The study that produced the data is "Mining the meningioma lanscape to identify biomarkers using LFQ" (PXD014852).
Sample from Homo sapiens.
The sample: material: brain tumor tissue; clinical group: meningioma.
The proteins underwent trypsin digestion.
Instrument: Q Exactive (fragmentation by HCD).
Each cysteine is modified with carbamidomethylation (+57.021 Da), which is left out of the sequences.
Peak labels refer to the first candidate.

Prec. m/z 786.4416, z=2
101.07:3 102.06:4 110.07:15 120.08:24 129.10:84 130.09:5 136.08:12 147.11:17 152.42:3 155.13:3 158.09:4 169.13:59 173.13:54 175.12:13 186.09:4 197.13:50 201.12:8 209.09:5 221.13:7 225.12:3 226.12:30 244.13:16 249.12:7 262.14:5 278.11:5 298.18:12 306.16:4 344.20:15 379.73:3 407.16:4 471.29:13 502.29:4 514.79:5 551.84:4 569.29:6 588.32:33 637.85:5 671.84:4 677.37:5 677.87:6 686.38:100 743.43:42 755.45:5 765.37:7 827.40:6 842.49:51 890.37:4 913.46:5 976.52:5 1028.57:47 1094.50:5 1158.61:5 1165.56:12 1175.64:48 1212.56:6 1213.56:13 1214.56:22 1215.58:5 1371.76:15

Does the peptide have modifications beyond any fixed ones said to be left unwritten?
No, none to report.

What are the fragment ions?
Q immonium at 101.07; F immonium at 120.08; y1-H2O at 129.10; y1-NH3 at 130.09; y1 at 147.11; internal PV-CO at 169.13; a2 at 173.13; internal PV at 197.13; b2 at 201.12; b3 at 298.18; internal PVF at 344.20; y4 at 471.29; y8++ at 514.79; y9++ at 588.32; y10++ at 637.85; y11-H2O++ at 677.37; y11-NH3++ at 677.87; y11++ at 686.38; y6 at 755.45; y7 at 842.49; y8 at 1028.57; y9-NH3 at 1158.61; y9 at 1175.64; y11 at 1371.76

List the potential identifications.
SIPVFWSQRPNLK (very strong, 99%)